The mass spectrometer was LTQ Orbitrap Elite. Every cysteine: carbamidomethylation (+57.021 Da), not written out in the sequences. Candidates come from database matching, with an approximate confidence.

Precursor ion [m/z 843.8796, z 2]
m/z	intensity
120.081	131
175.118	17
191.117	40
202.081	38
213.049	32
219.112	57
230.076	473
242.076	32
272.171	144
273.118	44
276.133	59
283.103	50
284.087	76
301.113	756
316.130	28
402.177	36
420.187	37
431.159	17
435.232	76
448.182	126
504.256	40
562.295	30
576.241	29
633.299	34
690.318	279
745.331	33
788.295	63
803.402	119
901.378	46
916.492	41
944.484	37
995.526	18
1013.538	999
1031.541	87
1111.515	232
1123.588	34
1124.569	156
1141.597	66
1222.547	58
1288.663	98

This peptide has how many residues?
Residues: 14.

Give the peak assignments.
175.118 -> y1 +R, 272.171 -> y2 +P, 435.232 -> y3 +Y, 788.295 -> y6 +GES[Phospho], 901.378 -> y7 +L, 1111.515 -> y9 +PL, 230.076 -> b2 +ND, 301.113 -> b3 +A, 448.182 -> b4 +F, 576.241 -> b5 +Q, 504.256 -> y4-H3PO4, 633.299 -> y5-H3PO4, 690.318 -> y6-H3PO4, 803.402 -> y7-H3PO4, 916.492 -> y8-H3PO4, 1013.538 -> y9-H3PO4, 1141.597 -> y10-H3PO4, 1222.547 -> y10-NH3, 1288.663 -> y11-H3PO4, 213.049 -> b2-NH3, 283.103 -> b3-H2O, 284.087 -> b3-NH3, 431.159 -> b4-NH3, 202.081 -> a2, 273.118 -> a3, 420.187 -> a4, 191.117 -> int(AF-CO), 219.112 -> int(AF), 276.133 -> int(FQ), 120.081 -> imm F

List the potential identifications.
NDAFQPLLGES[Phospho]YPR [high]

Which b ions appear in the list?
b2, b3, b4 and b5.

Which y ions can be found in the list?
y1, y2, y3, y6, y7 and y9.